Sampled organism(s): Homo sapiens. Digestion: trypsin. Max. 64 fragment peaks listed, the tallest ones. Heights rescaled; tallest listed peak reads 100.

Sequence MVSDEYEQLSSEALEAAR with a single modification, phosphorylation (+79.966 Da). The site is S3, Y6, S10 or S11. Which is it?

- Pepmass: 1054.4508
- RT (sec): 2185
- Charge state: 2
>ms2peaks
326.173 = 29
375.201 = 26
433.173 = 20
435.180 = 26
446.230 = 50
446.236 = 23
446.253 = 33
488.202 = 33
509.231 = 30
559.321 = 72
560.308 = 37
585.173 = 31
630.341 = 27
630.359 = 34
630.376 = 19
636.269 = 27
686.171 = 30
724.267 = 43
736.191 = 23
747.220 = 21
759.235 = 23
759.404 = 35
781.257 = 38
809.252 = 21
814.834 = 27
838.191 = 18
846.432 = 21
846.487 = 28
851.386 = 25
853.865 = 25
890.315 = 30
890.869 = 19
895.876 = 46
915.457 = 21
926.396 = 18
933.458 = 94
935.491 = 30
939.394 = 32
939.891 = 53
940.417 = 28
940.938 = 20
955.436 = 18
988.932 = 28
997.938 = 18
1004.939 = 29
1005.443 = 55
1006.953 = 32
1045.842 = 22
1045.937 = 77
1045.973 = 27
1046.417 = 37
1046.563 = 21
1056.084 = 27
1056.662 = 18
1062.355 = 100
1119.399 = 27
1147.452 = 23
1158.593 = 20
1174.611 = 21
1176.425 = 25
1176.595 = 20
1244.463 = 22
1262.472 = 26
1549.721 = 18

On the basis of b4 at 433.173 and y15 2+ at 895.876, the site that fits is Y6, not S3. The modification must be on Y6, not on S10, to fit y9 at 933.458, y10 at 1046.563 and b8 at 1062.355. The assignment to Y6 agrees with y9 at 933.458, b8 at 1062.355 and b10 at 1262.472, while the assignment to S11 does not. MVSDEY[Phospho]EQLSSEALEAAR, with Y6 as the site.

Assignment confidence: 0.90
Runners-up: MVS[Phospho]DEYEQLSSEALEAAR, probability 0.10
What each peak is, taking the likeliest candidate: b8 = 1062.355, y9 = 933.458, parent-NH3 2+ = 1045.937, y5 = 559.321, y16 2+ iso1 = 939.891, y15 2+ = 895.876, y7 = 759.404, y6 = 630.359, y16 2+ = 939.394, y17 2+ = 988.932, b10 = 1262.472, y4 = 446.236, b10-H2O = 1244.463, y10 = 1046.563, y9-H2O = 915.457, y11 = 1174.611, y8 = 846.432, b4 = 433.173